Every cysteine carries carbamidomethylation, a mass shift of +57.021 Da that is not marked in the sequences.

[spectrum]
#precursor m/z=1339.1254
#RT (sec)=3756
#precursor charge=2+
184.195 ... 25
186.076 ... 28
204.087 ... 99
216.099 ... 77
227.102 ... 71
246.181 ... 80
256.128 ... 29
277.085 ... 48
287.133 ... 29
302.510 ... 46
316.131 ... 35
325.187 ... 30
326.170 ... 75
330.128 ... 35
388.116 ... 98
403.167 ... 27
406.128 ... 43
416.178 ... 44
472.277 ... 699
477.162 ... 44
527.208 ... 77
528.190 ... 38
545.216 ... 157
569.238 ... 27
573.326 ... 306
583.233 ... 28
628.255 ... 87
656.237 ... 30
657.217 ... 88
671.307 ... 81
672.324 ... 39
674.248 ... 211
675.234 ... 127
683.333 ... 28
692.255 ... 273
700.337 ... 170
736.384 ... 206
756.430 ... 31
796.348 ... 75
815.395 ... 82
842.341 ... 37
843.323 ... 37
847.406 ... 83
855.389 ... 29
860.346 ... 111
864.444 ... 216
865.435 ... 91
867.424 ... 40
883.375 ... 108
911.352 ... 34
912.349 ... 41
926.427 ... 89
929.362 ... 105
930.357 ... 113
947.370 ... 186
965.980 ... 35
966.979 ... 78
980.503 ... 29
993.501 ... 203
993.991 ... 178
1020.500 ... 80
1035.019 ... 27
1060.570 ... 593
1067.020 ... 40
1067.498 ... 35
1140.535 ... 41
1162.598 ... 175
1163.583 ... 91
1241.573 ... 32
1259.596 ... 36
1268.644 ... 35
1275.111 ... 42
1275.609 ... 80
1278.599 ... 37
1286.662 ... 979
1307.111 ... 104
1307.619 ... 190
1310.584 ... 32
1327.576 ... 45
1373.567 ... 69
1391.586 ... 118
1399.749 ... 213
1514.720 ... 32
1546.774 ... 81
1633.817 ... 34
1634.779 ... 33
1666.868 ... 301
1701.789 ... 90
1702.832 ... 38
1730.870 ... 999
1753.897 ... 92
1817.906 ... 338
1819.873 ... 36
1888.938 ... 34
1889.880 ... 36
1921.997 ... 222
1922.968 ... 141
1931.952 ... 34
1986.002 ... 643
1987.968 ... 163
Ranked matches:
- TNAEEM(ox)PASPSM(ox)LPEPVQYTPEVK (confidence 99%)
Molecular formula: C115H181N27O42S2; Error: +2.4 ppm; Explained intensity: 75%; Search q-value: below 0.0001; Protein: Cuticle protein 6 (A0A7M7HEC3); Protein positions: 205-228; Taxon: Nasonia vitripennis; Order not shown by the fragments: T1-N2, P14-E15, P16-V17, P21-E22, V23-K24
Peaks accounted for:
216.099: b2
227.102: int PE
246.181: y2
256.128: int PAS
277.085: int EM(ox)
287.133: b3
316.131: int M(ox)PA
325.187: int PVQ
326.170: int EPV
330.128: int AEE
388.116: int EEM(ox)-H2O
403.167: int M(ox)PAS
406.128: int EEM(ox)
416.178: b4
472.277: y4
477.162: int AEEM(ox)
527.208: b5-H2O
528.190: b5-NH3
545.216: b5
573.326: y5
628.255: b6-CH4SO
671.307: int PSM(ox)LPE
674.248: b6-H2O
675.234: b6-NH3
692.255: b6
736.384: y6
796.348: b8-CH4SO
842.341: b8-H2O
843.323: b8-NH3
860.346: b8
864.444: y7
883.375: b9-CH4SO
929.362: b9-H2O
930.357: b9-NH3
947.370: b9
993.501: y18^2+
1035.019: y19-CH4SO^2+
1060.570: y9
1067.020: y19^2+
1268.644: y11-H2O
1286.662: y11
1373.567: b13-H2O
1391.586: b13
1399.749: y12
1546.774: y13
1633.817: y14
1666.868: y15-CH4SO
1730.870: y15
1753.897: y16-CH4SO
1817.906: y16
1888.938: y17
1921.997: y18-CH4SO
1986.002: y18

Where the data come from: Species: Nasonia vitripennis. The sample was digested using trypsin. Mass spectrometer: Q Exactive HF.